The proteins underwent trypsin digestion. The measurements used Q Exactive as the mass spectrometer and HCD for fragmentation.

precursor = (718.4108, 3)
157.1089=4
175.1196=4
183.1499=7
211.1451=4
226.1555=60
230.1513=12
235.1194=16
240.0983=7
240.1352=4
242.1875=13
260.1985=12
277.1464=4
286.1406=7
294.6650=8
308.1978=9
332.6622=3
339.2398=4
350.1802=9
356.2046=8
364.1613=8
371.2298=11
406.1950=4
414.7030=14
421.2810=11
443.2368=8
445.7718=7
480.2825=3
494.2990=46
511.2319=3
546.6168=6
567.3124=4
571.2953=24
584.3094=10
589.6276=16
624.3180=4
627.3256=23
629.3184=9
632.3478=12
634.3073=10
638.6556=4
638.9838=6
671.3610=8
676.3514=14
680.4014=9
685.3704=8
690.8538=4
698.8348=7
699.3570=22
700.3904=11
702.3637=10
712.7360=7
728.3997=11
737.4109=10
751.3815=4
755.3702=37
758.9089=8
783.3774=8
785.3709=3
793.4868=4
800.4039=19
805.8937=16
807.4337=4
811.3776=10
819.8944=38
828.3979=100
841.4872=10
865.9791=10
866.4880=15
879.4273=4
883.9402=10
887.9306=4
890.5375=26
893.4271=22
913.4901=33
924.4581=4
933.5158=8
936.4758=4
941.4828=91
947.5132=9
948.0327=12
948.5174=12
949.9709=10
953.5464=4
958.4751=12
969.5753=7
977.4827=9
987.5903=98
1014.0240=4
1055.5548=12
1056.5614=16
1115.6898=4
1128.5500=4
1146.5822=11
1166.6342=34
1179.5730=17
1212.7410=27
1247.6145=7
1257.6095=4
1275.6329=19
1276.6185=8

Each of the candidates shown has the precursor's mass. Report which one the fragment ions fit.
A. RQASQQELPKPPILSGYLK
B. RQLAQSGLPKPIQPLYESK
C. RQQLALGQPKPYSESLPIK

Final answer: A, RQASQQELPKPPILSGYLK.

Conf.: secure
Peak annotations: {"828.3979": "b7", "987.5903": "y9", "941.4828": "b8", "226.1555": "PK internal", "494.2990": "y9++", "1166.6342": "b10", "913.4901": "a8", "1212.7410": "y11", "890.5375": "y8", "571.2953": "b5", "699.3570": "b6", "800.4039": "a7", "866.4880": "b16++ M+1", "414.7030": "b7++", "242.1875": "y2-H2O", "260.1985": "y2", "632.3478": "b11++", "371.2298": "ILSG internal", "421.2810": "PPIL internal", "728.3997": "b13-H2O++", "811.3776": "b7-NH3", "865.9791": "b16++", "737.4109": "b13++", "947.5132": "b17++", "680.4014": "y6", "308.1978": "PPI internal", "350.1802": "b6++", "356.2046": "b3", "443.2368": "b4", "671.3610": "a6", "712.7360": "p-NH3+++", "969.5753": "y9-H2O", "183.1499": "LP-CO internal", "445.7718": "y8++", "211.1451": "LP internal", "1115.6898": "y10", "567.3124": "y5", "924.4581": "b8-NH3", "406.1950": "b7-NH3++", "793.4868": "y7", "277.1464": "b5-H2O++", "339.2398": "LPK internal", "480.2825": "y4"}